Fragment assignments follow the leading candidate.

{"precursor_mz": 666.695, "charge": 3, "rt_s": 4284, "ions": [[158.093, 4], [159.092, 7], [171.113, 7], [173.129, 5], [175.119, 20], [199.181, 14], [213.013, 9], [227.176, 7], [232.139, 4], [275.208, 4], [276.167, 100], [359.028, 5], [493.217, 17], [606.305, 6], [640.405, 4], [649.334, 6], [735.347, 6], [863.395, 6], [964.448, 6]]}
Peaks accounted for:
- y1, 175.119
- y4, 493.217
- y5, 606.305
- y6, 735.347
- y7, 863.395
- y8, 964.448
- b2, 227.176
- b6, 640.405
- y1-NH3, 158.093
- a2, 199.181
Peptide call: ILLKGDLPSPTQEITGC(cam)R
P(correct): 0.90
Elemental formula: C86H148N24O28S
Bonds covered: 8 of 17
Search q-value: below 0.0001
Neutral mass: 1997.063 Da
Order taken from the database: L3-D6, L7-P10, T15-C17

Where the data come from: In terms of species, the sample is from Microbacterium sp. LEw-1055. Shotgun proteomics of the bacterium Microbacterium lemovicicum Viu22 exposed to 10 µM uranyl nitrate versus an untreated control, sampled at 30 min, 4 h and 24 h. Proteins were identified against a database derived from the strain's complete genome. The sample: strain: Viu22. Enzyme used for proteolysis: trypsin. Instrument for these spectra: Q Exactive HF.